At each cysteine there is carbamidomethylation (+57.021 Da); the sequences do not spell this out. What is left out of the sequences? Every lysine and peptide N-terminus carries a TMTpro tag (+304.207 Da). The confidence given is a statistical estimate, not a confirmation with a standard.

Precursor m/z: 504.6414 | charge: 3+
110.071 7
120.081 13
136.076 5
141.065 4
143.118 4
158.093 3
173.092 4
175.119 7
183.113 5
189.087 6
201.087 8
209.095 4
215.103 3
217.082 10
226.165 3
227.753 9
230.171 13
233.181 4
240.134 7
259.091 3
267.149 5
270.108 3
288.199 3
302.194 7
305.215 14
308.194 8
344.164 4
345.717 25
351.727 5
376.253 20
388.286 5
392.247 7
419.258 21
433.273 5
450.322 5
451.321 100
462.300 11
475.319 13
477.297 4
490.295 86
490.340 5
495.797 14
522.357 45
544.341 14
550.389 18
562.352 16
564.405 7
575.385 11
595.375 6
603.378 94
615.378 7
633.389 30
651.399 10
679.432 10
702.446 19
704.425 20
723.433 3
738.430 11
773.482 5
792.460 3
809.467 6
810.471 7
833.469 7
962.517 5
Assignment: AVSAAEEVK [0.90]
PTMs: only the fixed ones | Formula: C54[13C]14H116N12[15N]4O21 | Precursor error: +11.3 ppm | Explained intensity: 32% | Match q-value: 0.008 | Taxon: Homo sapiens | Precursor neutral mass: 1510.902 Da | Residues the ladder does not order: none
Peak annotations: y1++ at 226.165, cleaved tag at 305.215, b1 at 376.253, y1 at 451.321, b2 at 475.319, b3-H2O at 544.341, y2 at 550.389, b3 at 562.352, b4-H2O at 615.378, b4 at 633.389, y3 at 679.432, b5 at 704.425, b6 at 833.469, b7 at 962.517
Likely interfering peptide: NALVASEAK, 3+, precursor 504.31. Ions: b2 at 490.295, y2 at 522.357, b3 at 603.378, y3 at 651.399, b4 at 702.446, y4 at 738.430, b5 at 773.482, y5 at 809.467

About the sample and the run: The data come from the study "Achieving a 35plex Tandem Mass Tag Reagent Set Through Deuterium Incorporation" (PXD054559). Sample: Homo sapiens. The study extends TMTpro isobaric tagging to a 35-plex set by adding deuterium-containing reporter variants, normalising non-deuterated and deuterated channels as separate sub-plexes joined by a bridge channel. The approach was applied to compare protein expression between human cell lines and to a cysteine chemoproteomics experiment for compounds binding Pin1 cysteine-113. The sample: material: cells. Digestion was done with trypsin. For these spectra the fragmentation method was HCD.